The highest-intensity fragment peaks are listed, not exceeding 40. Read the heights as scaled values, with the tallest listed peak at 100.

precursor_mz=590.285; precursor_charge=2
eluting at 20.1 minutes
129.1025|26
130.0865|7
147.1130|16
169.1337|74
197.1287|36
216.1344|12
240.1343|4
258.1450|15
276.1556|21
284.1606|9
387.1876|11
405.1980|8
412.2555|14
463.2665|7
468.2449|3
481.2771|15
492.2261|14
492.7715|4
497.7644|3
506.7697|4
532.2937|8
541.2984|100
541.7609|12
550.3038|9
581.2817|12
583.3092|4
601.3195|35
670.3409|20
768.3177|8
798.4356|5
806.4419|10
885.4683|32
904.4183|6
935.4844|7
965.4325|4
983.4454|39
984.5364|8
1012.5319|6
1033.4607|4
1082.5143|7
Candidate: PVSKS(ph)PVEEK
Probability: 0.99
Could also be: n/a
Formula: C48H83N12O20P
Calculated monoisotopic mass: 1178.5584 Da
Share of listed intensity explained: 93%
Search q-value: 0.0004
Termini: one end was not made by the enzyme
Annotated peaks: 129.10 [y1-H2O]; 130.09 [y1-NH3]; 147.11 [y1]; 169.13 [a2]; 197.13 [b2]; 216.13 [internal SK]; 258.15 [y2-H2O]; 276.16 [y2]; 284.16 [b3]; 387.19 [y3-H2O]; 405.20 [y3]; 412.26 [b4]; 468.24 [b9-H3PO4++]; 481.28 [b5-H3PO4]; 492.23 [y8++]; 492.77 [y9-H3PO4++]; 541.30 [prec-H3PO4++]; 541.76 [y9++]; 581.28 [prec-H2O++]; 583.31 [y5-H2O]; 601.32 [y5]; 670.34 [y6-H3PO4]; 768.32 [y6]; 798.44 [y7-H3PO4]; 806.44 [b8-H3PO4]; 885.47 [y8-H3PO4]; 904.42 [b8]; 935.48 [b9-H3PO4]; 965.43 [y8-H2O]; 983.45 [y8]; 984.54 [y9-H3PO4]; 1033.46 [b9]; 1082.51 [y9]

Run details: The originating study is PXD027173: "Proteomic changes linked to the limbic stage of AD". The sample analysed here came from Homo sapiens. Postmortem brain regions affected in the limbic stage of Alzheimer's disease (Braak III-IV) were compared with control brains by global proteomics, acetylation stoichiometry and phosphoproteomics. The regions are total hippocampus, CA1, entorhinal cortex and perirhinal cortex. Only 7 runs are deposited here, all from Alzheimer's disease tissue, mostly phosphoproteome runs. Sample details: material: brain tissue, entorhinal cortex; clinical group: Alzheimer's disease (Braak stage III-IV); extract: Fe(III)-IMAC phosphopeptide enrichment. Cleaved with trypsin. Spectra from Q Exactive HF, fragmentation method HCD.